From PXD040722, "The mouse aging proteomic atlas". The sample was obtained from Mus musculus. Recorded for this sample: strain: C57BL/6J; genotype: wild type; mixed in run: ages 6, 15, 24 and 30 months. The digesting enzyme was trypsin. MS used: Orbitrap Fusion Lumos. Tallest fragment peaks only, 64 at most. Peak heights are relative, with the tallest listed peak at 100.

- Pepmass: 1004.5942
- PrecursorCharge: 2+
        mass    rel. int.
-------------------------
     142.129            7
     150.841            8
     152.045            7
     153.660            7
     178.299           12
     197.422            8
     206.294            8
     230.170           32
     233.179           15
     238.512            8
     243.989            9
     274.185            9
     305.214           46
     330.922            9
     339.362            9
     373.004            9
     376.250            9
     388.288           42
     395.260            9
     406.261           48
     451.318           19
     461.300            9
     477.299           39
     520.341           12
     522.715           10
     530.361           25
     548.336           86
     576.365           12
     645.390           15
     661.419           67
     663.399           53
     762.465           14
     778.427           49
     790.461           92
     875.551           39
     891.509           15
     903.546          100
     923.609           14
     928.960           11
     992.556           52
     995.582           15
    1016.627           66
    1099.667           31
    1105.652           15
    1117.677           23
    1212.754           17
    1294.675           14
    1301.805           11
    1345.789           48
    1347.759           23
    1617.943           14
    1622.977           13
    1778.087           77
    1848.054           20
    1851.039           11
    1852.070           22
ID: [TMTpro]-TAAIEIITLDK[TMTpro]PD
Confidence: firm
Formula: C78[13C]14H156N16[15N]4O28
Precursor error: -0.5 ppm
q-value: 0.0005
Termini: one end was not made by the enzyme
Identified fragments:
ion	m/z
tag ion	305.21
b1	406.26
b2	477.30
a3	520.34
int K[TMTpro]P	530.36
b3	548.34
y3-18	645.39
b4	661.42
y3	663.40
a5	762.47
y4	778.43
b5	790.46
a6	875.55
y5	891.51
b6	903.55
y6	992.56
parent-18^2+	995.58
b7	1016.63
b8-18	1099.67
b8	1117.68
b9-18	1212.75
b10	1345.79
y9	1347.76
b11	1778.09